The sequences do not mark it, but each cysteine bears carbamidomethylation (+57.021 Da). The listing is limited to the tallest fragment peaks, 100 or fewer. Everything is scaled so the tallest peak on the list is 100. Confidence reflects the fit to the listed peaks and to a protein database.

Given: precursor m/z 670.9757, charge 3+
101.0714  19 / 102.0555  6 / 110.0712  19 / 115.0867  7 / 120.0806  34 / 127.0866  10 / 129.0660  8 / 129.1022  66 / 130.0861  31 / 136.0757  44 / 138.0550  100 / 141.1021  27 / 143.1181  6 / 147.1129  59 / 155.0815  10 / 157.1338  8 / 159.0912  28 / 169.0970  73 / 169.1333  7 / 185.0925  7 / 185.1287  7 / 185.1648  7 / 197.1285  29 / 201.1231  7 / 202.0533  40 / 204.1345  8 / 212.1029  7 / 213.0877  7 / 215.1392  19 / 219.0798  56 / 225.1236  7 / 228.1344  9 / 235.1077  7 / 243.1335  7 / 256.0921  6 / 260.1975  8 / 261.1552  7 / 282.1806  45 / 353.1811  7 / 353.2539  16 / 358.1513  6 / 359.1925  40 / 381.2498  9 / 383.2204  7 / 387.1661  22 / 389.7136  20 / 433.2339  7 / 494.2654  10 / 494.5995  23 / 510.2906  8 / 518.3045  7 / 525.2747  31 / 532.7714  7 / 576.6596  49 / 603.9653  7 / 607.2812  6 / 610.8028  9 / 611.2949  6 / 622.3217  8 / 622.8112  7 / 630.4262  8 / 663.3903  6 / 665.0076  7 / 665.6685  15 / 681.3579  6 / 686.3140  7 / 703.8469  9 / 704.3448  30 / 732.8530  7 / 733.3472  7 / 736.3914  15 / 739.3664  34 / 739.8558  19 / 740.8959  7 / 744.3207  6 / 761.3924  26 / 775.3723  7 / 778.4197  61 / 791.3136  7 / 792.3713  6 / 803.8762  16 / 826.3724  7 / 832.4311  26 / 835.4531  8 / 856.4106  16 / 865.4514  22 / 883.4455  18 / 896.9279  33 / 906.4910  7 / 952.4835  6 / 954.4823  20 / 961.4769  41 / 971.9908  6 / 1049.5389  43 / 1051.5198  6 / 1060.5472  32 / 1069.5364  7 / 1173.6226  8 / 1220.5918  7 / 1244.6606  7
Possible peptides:
1) AM[Oxidation]WEAWGNPSSPYSAGRK (99%)
Modifications: oxidation on M2
Precursor error: -0.1 ppm
Share of listed intensity explained: 37%
Bonds covered: 12 of 17
Organism: Homo sapiens
Measured neutral mass: 2009.905 Da
Order taken from the database: A1-M2, G7-N8, S14-R17
Fragment annotation: 102.0555 is imm. E, 129.1022 is y1-H2O, 130.0861 is y1-NH3, 136.0757 is imm. Y, 147.1129 is y1, 155.0815 is b2-CH4SO, 159.0912 is imm. W, 219.0798 is b2, 358.1513 is int(WGN), 387.1661 is int(WEA), 389.7136 is y7^2, 433.2339 is y8^2, 518.3045 is y5, 525.2747 is y10^2, 610.8028 is y12^2, 681.3579 is y6, 703.8469 is y13^2, 739.3664 is y14^2, 761.3924 is y7-NH3, 778.4197 is y7, 791.3136 is b6, 803.8762 is y15^2, 865.4514 is y8, 896.9279 is y16^2, 952.4835 is y9, 1049.5389 is y10, 1220.5918 is y12

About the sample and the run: The sample is from Homo sapiens. The sample: method: Q Exactive, LC-MS/MS. Digestion was done with trypsin. MS2 fragmentation method: HCD.